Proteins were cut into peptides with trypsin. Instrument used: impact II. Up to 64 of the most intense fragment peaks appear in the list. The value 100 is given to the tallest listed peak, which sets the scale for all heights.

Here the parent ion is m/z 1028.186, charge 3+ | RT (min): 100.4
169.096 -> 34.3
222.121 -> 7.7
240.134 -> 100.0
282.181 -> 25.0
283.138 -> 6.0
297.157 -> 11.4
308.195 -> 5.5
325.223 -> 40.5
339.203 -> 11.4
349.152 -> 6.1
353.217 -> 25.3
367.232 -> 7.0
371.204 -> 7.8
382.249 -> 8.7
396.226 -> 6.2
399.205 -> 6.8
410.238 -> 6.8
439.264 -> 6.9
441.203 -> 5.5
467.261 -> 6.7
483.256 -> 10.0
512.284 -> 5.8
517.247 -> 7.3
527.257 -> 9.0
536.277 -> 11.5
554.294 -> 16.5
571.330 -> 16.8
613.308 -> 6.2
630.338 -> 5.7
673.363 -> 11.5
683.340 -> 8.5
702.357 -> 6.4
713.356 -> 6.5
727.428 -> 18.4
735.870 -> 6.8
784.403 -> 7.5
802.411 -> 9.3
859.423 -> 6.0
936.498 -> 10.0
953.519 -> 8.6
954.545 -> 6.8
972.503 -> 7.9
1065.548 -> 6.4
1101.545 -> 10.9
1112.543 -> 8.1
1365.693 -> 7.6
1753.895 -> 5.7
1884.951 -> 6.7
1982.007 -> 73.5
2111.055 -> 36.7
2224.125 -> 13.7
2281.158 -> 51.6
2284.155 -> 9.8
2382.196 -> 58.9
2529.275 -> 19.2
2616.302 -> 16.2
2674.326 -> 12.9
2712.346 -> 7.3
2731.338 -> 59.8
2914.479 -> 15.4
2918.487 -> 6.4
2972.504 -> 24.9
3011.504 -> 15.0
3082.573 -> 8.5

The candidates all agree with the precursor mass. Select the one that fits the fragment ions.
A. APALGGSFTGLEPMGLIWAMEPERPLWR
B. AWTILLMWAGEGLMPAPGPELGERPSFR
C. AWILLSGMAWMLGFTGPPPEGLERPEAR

A, which is APALGGSFTGLEPMGLIWAMEPERPLWR.

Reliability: secure, 99%
Marked peaks: b2 at 169.10; b3-H2O at 222.12; b3 at 240.13; internal PAL at 282.18; a4 at 325.22; internal PALG at 339.20; internal GGSF at 349.15; b4 at 353.22; internal IWA at 371.20; internal PALGG at 396.23; internal PMGL at 399.21; b5 at 410.24; a6 at 439.26; b6 at 467.26; internal PALGGS at 483.26; b7-H2O at 536.28; b7 at 554.29; y4 at 571.33; b8-H2O at 683.34; y5 at 727.43; y11²⁺ at 735.87; b9-H2O at 784.40; b9 at 802.41; b10 at 859.42; y7-NH3 at 936.50; y7 at 953.52; b11 at 972.50; y8-NH3 at 1065.55; b12 at 1101.55; y24²⁺ at 1365.69; y14 at 1753.90; y15 at 1884.95; y16 at 1982.01; y17 at 2111.06; y18 at 2224.13; y19 at 2281.16; y20 at 2382.20; y21 at 2529.28; y22 at 2616.30; y24-H2O at 2712.35; y26 at 2914.48; y27 at 3011.50